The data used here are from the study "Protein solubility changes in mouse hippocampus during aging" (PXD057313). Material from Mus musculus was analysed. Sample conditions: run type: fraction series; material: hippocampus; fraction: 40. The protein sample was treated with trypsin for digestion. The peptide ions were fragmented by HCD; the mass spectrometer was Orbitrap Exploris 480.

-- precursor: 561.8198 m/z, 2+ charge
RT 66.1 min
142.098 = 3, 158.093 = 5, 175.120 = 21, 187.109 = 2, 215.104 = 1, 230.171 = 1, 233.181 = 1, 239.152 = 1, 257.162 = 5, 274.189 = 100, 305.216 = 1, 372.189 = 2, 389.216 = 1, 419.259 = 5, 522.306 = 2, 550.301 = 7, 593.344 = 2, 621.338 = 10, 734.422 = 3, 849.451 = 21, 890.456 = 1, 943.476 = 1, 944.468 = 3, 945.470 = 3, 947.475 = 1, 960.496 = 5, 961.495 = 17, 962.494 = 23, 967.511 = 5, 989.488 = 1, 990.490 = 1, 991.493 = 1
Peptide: [+304.2071]-NMALDVR [99%]
Mods: a TMTpro tag on the N-terminus | Chemical formula: C41[13C]7H84N12[15N]2O14S | Calculated monoisotopic mass: 1121.6188 Da | Mass error: +5.6 ppm | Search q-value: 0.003
Assigned peaks:
274.189 y2
849.451 b5
175.120 y1
621.338 b3
550.301 b2
257.162 y2-NH3
419.259 b1
158.093 y1-NH3
734.422 b4
372.189 y3-NH3
522.306 a2
593.344 a3
187.109 int. DV-CO
389.216 y3
305.216 intact tag
215.104 int. DV